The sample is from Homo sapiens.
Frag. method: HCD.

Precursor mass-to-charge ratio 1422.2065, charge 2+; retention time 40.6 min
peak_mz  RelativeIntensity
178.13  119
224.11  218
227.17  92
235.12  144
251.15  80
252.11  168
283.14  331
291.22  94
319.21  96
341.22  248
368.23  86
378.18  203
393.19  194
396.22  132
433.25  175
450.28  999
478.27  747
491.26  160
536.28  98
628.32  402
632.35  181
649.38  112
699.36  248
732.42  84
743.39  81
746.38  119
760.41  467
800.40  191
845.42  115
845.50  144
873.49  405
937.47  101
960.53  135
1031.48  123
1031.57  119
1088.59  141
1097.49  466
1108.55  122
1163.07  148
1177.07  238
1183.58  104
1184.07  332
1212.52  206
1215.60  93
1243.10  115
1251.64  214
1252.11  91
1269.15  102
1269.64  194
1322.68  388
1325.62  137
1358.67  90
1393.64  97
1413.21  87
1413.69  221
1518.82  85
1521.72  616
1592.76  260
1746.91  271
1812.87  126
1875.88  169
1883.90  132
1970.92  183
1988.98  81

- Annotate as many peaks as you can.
  y3: 378.18
y4: 491.26
y5: 628.32
y6: 699.36
y7: 800.40
y8: 937.47
y9: 1097.49
y10: 1212.52
y11: 1325.62
y13: 1521.72
y14: 1592.76
y16: 1812.87
y17: 1883.90
y18: 1970.92
y22^2: 1183.58
y23^2: 1252.11
b2: 227.17
b3: 341.22
b4: 478.27
b6: 632.35
b7: 760.41
b8: 873.49
b9: 960.53
b10: 1031.57
b11: 1088.59
b12: 1251.64
b13: 1322.68
b15: 1518.82
b17: 1746.91
b21^2: 1108.55
b22^2: 1177.07
b24^2: 1269.15
y23-18^2: 1243.10
b7-17: 743.39
a4: 450.28
a7: 732.42
a8: 845.50
parent-18^2: 1413.21
parent-17^2: 1413.69
internal-NH-28: 224.11
internal-HP: 235.12
internal-HI: 251.15
internal-NH: 252.11
internal-PGQ: 283.14
internal-PGQI: 396.22

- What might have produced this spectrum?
  ILNHPGQISAGYAPVLDC(cam)HTAHIAC(cam)K
Reliability: 0.99
Other contenders: none

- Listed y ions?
  y3, y4, y5, y6, y7, y8, y9, y10, y11, y13, y14, y16, y17, y18, y22 and y23.

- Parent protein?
  Elongation factor 1-alpha 1 (EEF1A1, P68104), residues 346 to 371.

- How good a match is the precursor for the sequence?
  Referenced to the computed m/z of 1422.2076, the error is -0.8 ppm.

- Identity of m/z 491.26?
  You are looking at y4 at m/z 491.26, which corresponds to the last 4 residues (IACK), charge 1+.